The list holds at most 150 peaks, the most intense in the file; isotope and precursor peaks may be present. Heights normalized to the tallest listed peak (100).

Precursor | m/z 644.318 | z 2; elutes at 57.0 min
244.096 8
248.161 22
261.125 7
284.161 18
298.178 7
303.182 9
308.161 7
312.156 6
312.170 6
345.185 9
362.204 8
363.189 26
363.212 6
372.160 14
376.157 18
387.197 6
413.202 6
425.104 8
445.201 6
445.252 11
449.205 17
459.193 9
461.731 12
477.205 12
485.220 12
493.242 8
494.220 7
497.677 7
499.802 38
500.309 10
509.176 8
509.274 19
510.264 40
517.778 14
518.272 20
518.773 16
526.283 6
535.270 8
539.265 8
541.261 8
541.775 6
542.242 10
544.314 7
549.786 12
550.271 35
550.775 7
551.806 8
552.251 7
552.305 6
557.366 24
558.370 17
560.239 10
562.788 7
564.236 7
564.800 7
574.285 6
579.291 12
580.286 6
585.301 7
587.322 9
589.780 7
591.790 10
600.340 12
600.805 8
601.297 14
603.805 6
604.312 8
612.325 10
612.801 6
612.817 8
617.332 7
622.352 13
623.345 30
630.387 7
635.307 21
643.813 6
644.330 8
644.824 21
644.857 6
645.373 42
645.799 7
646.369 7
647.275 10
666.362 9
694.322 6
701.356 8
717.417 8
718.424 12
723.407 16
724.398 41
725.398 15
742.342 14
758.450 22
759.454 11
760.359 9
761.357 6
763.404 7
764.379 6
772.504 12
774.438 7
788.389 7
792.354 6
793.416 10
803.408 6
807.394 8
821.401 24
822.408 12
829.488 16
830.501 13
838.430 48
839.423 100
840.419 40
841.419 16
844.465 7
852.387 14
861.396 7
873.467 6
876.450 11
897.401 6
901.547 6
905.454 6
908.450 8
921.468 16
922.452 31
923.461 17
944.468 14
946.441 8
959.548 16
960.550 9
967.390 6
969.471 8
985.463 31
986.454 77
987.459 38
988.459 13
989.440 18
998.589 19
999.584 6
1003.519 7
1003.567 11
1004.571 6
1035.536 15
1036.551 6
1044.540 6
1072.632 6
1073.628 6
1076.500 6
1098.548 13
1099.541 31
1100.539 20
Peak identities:
m/z 248.161: y2
m/z 363.189: y3
m/z 510.264: y4
m/z 623.345: y5
m/z 312.170: y5^2+
m/z 724.398: y6
m/z 839.423: y7
m/z 986.454: y8
m/z 1099.541: y9
m/z 550.271: y9^2+
m/z 600.805: y10^2+
m/z 449.205: b4
m/z 564.236: b5
m/z 345.185: y3-H2O
m/z 821.401: y7-H2O
m/z 922.452: y8-CH4SO
m/z 485.220: y8-NH3^2+
m/z 1035.536: y9-CH4SO
m/z 518.272: y9-CH4SO^2+
m/z 541.261: y9-H2O^2+
m/z 591.790: y10-H2O^2+
m/z 284.161: b3-H2O
m/z 647.275: b6-H2O
m/z 760.359: b7-H2O
m/z 635.307: parent-H2O^2+
m/z 376.157: internal LM[Oxidation]D
m/z 477.205: internal TLM[Oxidation]D
m/z 518.773: y9-CH4SO^2+ isotope
m/z 550.775: y9^2+ isotope
m/z 725.398: y6 isotope
m/z 761.357: b7-H2O isotope
m/z 822.408: y7-H2O isotope
m/z 840.419: y7 isotope
m/z 841.419: y7 2nd isotope
m/z 923.461: y8-CH4SO isotope
m/z 987.459: y8 isotope
m/z 988.459: y8 2nd isotope
m/z 1100.539: y9 isotope
Best candidate: STLM[Oxidation]DTLFN[Deamidated]TK (prob. 0.95)
Mods: oxidation on M4 and deamidation on N9
Formula: C55H90N12O21S
Explained intensity: 43%
Backbone bonds with an ion: 9 of 10
Precursor neutral mass: 1286.621 Da
Order not shown by the fragments: T10-K11

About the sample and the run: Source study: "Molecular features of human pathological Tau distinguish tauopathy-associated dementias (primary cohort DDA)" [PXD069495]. Source organism: Homo sapiens. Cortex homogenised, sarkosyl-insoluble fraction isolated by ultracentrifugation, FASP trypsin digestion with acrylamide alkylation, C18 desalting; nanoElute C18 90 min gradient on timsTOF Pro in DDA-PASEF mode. Recorded for this sample: material: cerebral cortex; clinical group: Alzheimer disease; extract: sarkosyl-insoluble fraction. The proteins had been digested by trypsin. Note that the instrument was timsTOF Pro.